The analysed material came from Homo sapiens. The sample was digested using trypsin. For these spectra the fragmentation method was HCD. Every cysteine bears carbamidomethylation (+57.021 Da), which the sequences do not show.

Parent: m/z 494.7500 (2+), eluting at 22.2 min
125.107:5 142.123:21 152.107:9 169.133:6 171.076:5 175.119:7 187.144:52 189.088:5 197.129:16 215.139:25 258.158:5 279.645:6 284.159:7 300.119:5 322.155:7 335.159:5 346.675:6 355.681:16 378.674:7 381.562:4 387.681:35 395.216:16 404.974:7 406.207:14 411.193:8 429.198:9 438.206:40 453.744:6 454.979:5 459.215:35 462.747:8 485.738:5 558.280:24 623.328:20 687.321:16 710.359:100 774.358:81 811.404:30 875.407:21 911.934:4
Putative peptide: LTSEVHM[+15.9949]R
Assignment confidence: secure, 99%
Modifications: oxidation on M7; Chemical formula: C40H69N13O14S; Precursor error: +4.7 ppm; Backbone bonds with an ion: 7 of 7; Source protein: Trafficking protein particle complex subunit 8 (TRAPPC8, Q9Y2L5); Protein positions: 49-56; Organism: Homo sapiens; Observed mass: 987.485 Da; Residues whose order the peaks leave open: none
Fragment assignments:
- 171.076: internal TS-H2O
- 175.119: y1
- 187.144: a2
- 189.088: internal TS
- 197.129: b2-H2O
- 215.139: b2
- 258.158: y2-CH4SO
- 279.645: y4(2+)
- 284.159: b3-H2O
- 322.155: y2
- 335.159: y5-H2O(2+)
- 355.681: y6-CH4SO(2+)
- 378.674: y6-H2O(2+)
- 387.681: y6(2+)
- 395.216: y3-CH4SO
- 406.207: y7-CH4SO(2+)
- 429.198: y7-H2O(2+)
- 438.206: y7(2+)
- 459.215: y3
- 462.747: prec-CH4SO(2+)
- 485.738: prec-H2O(2+)
- 558.280: y4
- 623.328: y5-CH4SO
- 687.321: y5
- 710.359: y6-CH4SO
- 774.358: y6
- 811.404: y7-CH4SO
- 875.407: y7